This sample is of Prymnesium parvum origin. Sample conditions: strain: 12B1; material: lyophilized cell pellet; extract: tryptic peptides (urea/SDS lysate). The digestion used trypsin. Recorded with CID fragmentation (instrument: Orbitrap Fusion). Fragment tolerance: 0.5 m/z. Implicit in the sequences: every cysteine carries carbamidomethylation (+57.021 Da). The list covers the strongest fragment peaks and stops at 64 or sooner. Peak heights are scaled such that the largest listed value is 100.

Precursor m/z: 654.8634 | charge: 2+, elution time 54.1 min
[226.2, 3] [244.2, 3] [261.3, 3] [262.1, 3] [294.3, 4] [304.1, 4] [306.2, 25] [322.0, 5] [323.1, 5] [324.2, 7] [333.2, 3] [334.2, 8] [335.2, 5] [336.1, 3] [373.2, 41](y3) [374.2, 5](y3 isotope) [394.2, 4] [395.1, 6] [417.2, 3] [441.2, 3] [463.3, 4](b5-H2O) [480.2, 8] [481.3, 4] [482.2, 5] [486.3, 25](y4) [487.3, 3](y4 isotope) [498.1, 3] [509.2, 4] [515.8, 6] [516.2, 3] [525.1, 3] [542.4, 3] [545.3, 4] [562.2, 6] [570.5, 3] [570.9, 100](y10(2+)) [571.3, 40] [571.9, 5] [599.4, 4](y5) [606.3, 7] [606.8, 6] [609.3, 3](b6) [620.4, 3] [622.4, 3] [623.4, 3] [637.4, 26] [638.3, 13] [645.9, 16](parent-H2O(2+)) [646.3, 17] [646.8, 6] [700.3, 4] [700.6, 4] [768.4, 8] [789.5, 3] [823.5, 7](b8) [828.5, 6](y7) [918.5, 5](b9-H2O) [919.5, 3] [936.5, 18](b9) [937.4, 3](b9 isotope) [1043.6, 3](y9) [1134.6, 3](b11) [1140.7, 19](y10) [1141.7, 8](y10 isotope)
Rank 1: PAPSQQTLLPTR
ID confidence: very high, 99%
Mods: none | Molecular formula: C57H97N17O18 | Share of listed intensity explained: 47% | Backbone bonds with an ion: 8 of 11 | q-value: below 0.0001 | Protein match: Glycosyltransferase family 28 N-terminal domain-containing protein (AB1Y20_003519, A0AB34J427) | Protein positions: 2-13 | Taxon: Prymnesium parvum | Stretches of unproven order: P1-A2, S4-Q5, P10-T11